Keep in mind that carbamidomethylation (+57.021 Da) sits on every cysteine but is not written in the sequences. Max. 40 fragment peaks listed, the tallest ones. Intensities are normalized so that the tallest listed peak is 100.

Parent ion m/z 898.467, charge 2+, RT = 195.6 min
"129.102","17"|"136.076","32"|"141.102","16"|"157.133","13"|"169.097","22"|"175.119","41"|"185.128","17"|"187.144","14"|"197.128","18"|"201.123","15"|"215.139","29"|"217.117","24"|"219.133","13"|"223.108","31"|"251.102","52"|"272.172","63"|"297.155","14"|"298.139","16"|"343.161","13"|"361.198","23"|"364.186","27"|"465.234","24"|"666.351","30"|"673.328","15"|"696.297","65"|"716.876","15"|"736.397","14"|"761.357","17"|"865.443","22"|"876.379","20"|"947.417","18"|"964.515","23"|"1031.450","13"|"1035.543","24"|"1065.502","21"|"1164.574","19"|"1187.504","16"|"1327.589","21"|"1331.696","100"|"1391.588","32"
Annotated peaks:
175.12,y1
736.40,y6
865.44,y7
964.52,y8
1035.54,y9
1331.70,y12
666.35,y12++
716.88,y13++
251.10,b2
364.19,b3
465.23,b4
223.11,a2
141.10,int(PA-CO)
169.10,int(PA)
187.14,int(LT-CO)
197.13,int(LT-H2O)
215.14,int(LT)
297.16,int(PAQ)
136.08,imm. Y
Proposed peptide: SYLTPAQAVEYGLIDR [firm]
Modifications: none | Elemental formula: C81H126N20O26 | Explained intensity: 54% | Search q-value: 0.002 | Neutral mass: 1794.919 Da | Cleavage: one end was not made by the enzyme

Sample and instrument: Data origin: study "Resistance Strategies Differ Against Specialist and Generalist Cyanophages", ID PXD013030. Proteins were digested with trypsin. MS instrument: Q Exactive | fragmentation: HCD.